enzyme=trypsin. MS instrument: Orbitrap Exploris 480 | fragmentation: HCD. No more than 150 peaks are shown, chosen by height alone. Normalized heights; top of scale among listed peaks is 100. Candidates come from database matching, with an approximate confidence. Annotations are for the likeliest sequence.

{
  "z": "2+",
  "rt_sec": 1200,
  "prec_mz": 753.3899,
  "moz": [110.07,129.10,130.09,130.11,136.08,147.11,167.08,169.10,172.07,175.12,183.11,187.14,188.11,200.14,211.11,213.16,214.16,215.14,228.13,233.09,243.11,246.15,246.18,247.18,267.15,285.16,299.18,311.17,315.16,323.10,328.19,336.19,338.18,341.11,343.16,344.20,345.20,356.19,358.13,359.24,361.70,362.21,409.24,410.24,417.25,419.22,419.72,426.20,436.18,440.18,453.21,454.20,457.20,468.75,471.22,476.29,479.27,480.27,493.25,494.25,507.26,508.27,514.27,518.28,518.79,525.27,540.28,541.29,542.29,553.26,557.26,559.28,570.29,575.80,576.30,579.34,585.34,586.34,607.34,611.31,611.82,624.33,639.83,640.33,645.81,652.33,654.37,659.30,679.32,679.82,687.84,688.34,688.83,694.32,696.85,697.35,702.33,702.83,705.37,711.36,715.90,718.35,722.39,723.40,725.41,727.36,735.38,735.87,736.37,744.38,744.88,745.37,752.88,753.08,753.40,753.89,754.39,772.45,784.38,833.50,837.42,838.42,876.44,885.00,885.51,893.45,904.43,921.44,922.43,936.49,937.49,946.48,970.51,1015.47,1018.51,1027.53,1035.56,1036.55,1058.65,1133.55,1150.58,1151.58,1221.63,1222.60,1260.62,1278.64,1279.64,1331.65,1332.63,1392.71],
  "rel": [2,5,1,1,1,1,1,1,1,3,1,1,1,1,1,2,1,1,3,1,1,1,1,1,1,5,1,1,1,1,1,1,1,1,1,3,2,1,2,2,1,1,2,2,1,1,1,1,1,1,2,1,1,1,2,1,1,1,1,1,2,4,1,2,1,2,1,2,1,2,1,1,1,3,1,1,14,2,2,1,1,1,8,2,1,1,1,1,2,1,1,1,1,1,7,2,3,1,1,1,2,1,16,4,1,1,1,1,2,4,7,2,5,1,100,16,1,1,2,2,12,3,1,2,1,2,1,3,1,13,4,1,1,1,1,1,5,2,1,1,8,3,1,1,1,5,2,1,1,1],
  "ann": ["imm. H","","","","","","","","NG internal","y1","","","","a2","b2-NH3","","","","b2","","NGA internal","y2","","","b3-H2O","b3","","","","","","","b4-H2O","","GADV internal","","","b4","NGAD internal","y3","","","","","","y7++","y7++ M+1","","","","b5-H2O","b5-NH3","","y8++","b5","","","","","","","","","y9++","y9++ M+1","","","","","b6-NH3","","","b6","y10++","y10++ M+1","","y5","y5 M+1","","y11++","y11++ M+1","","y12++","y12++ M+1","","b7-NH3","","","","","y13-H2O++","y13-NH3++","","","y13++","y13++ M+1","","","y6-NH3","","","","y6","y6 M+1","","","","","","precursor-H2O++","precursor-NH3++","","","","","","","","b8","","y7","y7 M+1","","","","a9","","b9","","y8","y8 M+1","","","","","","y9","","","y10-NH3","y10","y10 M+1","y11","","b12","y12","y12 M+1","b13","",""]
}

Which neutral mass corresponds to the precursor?
First m/z − 1.00728, then × 2: 1504.765 Da.

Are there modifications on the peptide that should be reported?
Modifications to report: none.

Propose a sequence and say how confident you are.
LNGADVVDHPELAR (99%)

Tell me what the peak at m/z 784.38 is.
The ion b8 accounts for m/z 784.38: the first 8 residues (LNGADVVD), charge 1+.